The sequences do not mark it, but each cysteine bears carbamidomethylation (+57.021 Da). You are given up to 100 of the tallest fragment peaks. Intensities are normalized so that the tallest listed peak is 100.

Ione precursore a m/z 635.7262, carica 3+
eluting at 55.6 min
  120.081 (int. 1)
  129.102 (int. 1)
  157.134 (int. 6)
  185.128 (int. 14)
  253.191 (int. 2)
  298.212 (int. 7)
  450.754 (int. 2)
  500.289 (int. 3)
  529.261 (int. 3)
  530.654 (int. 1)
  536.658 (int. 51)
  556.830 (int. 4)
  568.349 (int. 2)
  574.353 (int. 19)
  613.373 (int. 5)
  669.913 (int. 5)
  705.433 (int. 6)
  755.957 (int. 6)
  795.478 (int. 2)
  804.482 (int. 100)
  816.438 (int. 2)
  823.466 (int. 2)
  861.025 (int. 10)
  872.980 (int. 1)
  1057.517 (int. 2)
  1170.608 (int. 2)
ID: ALLPTALLLVTTRAAAPGR
Conf.: high, 99%
Modified residues: none
Formula: C86H153N25O23
Monoisotopic mass: 1904.1571 Da
Mass error: -0.2 ppm
Cleavages seen: 9 of 18
Neutral mass: 1904.157 Da
Order taken from the database: A1-L2, T11-R19
What each peak is: 157.134 [a2], 185.128 [b2], 298.212 [b3], 450.754 [y9++], 500.289 [y10++], 536.658 [y16+++], 556.830 [y11++], 574.353 [y17+++], 613.373 [y12++], 669.913 [y13++], 705.433 [y14++], 755.957 [y15++], 795.478 [y16-H2O++], 804.482 [y16++], 861.025 [y17++]

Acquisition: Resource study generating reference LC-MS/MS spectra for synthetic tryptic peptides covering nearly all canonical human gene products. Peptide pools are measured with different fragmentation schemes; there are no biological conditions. Recorded for this sample: run type: standard. Fragmented using HCD. The sample consists of synthetic peptides.